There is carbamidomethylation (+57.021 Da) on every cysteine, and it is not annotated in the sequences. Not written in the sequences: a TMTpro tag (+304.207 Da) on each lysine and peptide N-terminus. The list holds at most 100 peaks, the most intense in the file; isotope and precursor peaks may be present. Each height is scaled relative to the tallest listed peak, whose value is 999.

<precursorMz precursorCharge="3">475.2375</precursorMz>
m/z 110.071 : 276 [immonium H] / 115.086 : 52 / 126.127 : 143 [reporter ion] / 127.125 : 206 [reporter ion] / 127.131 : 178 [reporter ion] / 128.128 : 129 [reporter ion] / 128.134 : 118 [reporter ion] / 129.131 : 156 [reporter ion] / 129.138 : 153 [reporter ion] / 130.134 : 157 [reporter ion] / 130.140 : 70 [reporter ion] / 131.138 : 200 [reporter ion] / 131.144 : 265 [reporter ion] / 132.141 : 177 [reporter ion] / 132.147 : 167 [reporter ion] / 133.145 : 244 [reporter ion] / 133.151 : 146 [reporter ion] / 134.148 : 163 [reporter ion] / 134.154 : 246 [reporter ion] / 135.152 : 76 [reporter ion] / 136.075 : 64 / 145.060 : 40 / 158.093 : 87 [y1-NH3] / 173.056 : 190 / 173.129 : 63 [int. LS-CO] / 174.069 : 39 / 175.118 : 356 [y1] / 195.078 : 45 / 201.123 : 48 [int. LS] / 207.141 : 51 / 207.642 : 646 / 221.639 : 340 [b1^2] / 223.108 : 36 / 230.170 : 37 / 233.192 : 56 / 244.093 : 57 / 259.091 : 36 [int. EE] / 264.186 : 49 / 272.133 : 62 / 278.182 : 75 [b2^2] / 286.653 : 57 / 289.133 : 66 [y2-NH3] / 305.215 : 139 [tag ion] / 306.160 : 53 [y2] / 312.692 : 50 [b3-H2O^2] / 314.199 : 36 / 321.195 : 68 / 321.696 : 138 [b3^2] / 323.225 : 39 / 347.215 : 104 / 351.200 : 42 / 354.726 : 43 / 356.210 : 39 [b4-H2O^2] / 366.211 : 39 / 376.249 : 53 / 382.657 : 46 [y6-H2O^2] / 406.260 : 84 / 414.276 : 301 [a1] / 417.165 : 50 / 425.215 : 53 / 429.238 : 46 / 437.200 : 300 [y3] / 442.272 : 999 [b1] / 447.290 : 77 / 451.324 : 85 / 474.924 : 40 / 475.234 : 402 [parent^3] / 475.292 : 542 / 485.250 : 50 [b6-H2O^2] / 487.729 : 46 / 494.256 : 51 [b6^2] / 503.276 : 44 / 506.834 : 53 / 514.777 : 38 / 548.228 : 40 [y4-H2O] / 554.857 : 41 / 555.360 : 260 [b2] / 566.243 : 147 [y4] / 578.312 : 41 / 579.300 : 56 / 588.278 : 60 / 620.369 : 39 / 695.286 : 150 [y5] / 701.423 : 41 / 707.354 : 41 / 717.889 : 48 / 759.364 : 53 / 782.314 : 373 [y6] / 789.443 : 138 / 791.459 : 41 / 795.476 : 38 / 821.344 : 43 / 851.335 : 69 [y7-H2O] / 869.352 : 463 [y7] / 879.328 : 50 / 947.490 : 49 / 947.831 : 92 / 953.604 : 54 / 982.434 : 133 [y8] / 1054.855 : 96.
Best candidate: HLSSEEMMR (confidence 99%)
Mods: only the fixed ones; Elemental formula: C52[13C]7H99N15[15N]2O19S2; Calculated mass: 1422.6920 Da; Mass error: -0.9 ppm; Intensity explained: 68%; Cleavages seen: 8 of 8; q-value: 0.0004; Neutral mass: 1422.691 Da; Residues the ladder does not order: none

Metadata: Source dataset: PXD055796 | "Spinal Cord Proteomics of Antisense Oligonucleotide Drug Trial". In terms of species, the sample is from Homo sapiens. For digestion, trypsin was used. MS/MS on Orbitrap Astral, fragmentation by HCD.